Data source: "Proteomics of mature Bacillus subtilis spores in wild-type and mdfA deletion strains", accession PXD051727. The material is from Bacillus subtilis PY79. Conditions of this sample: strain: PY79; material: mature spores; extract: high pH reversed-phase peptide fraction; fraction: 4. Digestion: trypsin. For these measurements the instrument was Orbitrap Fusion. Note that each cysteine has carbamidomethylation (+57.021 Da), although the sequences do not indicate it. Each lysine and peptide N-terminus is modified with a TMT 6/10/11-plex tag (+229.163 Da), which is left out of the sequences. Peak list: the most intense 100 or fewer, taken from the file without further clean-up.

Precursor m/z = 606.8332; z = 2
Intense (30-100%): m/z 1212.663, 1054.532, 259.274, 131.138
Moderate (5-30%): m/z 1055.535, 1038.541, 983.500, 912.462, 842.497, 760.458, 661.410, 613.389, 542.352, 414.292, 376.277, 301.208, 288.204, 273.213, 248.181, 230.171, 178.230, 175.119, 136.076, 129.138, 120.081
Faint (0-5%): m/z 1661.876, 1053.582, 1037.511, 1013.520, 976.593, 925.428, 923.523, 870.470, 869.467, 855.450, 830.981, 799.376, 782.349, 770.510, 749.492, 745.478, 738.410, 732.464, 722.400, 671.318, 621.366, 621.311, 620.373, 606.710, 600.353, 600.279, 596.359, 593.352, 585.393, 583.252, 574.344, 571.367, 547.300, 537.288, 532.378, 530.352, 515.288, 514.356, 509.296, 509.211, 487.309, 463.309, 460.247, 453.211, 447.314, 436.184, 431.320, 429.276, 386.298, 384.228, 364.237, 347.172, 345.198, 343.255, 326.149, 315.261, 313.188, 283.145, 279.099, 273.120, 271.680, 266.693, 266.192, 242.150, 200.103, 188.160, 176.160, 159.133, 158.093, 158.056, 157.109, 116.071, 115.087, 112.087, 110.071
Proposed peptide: AIQAFYDR
Estimated probability: 0.99
Chemical formula: C53[13C]4H86N13[15N]O15
Calculated mass: 1211.6502 Da
Matched intensity: 51%
Protein: Uncharacterized protein YxjG (yxjG, P42318)
Precursor neutral mass: 1211.652 Da
Order not fixed by the main ion series: none
Matched peaks: {"112.087": "imm R-NH3", "120.081": "imm F", "129.138": "tag reporter", "131.138": "tag reporter", "136.076": "imm Y", "157.109": "y1-H2O", "158.093": "y1-NH3", "175.119": "y1", "230.171": "whole tag", "273.120": "y2-NH3", "273.213": "a1", "301.208": "b1", "313.188": "internal-IQA", "347.172": "internal-QAF", "386.298": "a2", "414.292": "b2", "436.184": "y3-NH3", "453.211": "y3", "514.356": "a3", "542.352": "b3", "583.252": "y4-NH3", "585.393": "a4", "596.359": "b4-NH3", "600.279": "y4", "613.389": "b4", "671.318": "y5", "732.464": "a5", "760.458": "b5", "782.349": "y6-NH3", "799.376": "y6", "912.462": "y7", "923.523": "b6", "1038.541": "b7", "1212.663": "precursor"}